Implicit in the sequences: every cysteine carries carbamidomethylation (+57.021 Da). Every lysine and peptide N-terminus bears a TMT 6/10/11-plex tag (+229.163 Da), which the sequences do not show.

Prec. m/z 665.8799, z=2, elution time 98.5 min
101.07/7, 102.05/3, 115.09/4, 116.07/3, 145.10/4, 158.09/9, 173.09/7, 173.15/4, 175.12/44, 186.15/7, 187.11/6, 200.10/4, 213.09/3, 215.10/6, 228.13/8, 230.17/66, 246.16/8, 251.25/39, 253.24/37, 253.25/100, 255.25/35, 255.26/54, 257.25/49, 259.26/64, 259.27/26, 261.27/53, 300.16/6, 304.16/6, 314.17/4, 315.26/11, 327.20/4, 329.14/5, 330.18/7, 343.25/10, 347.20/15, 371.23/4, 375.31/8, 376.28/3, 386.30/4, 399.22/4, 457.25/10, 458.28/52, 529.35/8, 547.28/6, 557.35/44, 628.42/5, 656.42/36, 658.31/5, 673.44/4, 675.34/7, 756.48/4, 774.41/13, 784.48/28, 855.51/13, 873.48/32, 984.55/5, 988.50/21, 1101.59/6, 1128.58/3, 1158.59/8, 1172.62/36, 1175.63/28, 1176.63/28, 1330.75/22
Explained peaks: y1 +R (175.12), y2 +A (246.16), y3 +T (347.20), y5 +AE (547.28), y6 +Q (675.34), y7 +V (774.41), y8 +V (873.48), y9 +D (988.50), b1 +L (343.25), b2 +D (458.28), b3 +V (557.35), b4 +V (656.42), b5 +Q (784.48), b6 +A (855.51), b7 +E (984.55), y1-NH3 (158.09), y3-NH3 (330.18), y6-NH3 (658.31), a1 (315.26), a3 (529.35), a4 (628.42), a5 (756.48), p (1330.75), int. DVV (314.17), int. VVQ (327.20), int. QAE (329.14), Q immonium (101.07), E immonium (102.05), tag ion (230.17)
Plausible peptides:
1) LDVVQAETAR (0.99)
Modified residues: only the fixed ones | Bond coverage: 9 of 9 | Protein match: Nucleoprotein TPR (MGAL_10B042944, A0A8B6CXG1) | Species: Mytilus galloprovincialis | Observed mass: 1329.745 Da

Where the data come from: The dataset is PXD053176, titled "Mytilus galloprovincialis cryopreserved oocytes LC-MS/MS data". Species: Mytilus galloprovincialis. The sample: material: oocytes; multiplexed conditions: seawater control, DMSO 1.5 M, ethylene glycol 1.5 M, each cryoprotectant with flash freezing or monitored slow freezing; fraction: 3. Proteins were subjected to digestion with trypsin. MS instrument: LTQ Orbitrap Elite.